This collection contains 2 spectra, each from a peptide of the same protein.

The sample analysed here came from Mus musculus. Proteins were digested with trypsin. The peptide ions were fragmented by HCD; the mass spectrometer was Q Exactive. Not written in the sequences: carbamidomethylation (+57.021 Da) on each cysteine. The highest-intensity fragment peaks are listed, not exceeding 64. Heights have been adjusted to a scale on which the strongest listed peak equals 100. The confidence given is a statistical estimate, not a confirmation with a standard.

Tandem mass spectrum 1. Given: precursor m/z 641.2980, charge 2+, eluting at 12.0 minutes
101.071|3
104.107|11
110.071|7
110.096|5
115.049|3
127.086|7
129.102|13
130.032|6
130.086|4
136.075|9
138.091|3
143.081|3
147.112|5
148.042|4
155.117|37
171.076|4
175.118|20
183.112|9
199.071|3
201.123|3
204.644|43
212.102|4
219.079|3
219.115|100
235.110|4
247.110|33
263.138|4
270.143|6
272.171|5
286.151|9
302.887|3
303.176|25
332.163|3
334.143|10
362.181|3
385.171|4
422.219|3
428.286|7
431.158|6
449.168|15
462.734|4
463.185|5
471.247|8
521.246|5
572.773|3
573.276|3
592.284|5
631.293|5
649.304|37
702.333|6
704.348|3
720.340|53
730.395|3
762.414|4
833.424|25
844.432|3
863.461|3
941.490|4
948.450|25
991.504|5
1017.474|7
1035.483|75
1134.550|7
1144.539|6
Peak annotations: 101.071 = Imm-Q, 175.118 = y1, 183.112 = b2-CH4SO, 219.115 = a2, 247.110 = b2, 270.143 = b3-CH4SO, 286.151 = y2-NH3, 303.176 = y2, 334.143 = b3, 385.171 = b4-CH4SO, 431.158 = b4-H2O, 449.168 = b4, 521.246 = y3, 592.284 = y4, 649.304 = y5, 720.340 = y6, 833.424 = y7, 948.450 = y8, 1017.474 = y9-H2O, 1035.483 = y9, 1134.550 = y10
ID: M[Oxidation]VSDIAGAW[Dioxidation]QR (prob. 90%)

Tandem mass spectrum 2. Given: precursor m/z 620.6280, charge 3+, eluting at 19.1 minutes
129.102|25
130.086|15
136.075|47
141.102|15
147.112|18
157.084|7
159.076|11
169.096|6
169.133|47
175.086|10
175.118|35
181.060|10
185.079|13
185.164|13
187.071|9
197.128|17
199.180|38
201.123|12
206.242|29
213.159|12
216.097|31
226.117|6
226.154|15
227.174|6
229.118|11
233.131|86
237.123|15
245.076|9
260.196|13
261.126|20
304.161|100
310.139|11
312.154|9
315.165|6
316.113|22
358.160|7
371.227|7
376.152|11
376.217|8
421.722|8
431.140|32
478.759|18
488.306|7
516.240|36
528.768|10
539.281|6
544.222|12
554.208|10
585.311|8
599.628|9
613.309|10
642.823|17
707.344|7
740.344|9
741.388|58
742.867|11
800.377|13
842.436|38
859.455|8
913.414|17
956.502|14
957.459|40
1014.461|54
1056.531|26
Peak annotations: 159.076 = internal DA-CO, 175.118 = y1, 185.164 = internal IV-CO, 187.071 = internal DA, 197.128 = b2-CH4SO, 201.123 = internal LD-CO, 213.159 = internal IV, 226.154 = internal PK, 229.118 = internal LD, 233.131 = a2, 245.076 = internal ED, 261.126 = b2, 304.161 = y2, 312.154 = b3-CH4SO, 316.113 = internal DAE, 358.160 = internal EDI, 376.152 = b3, 421.722 = y7++, 431.140 = internal DAED, 516.240 = y4, 528.768 = y9++, 585.311 = y10++, 642.823 = y11++, 707.344 = y12++, 740.344 = b7-CH4SO, 741.388 = y6, 742.867 = y13++, 800.377 = y14++, 842.436 = y7, 957.459 = y8, 1056.531 = y9
ID: M[Oxidation]LDAEDIVN[Deamidated]TPKPDER (prob. 99%)

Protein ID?
Alpha-actinin-2 (Actn2, Q9JI91).

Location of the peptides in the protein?
MLDAEDIVNTPKPDER (228-243), MVSDIAGAWQR (367-377).

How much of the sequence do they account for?
Coverage: 27 of 894 residues, 3%.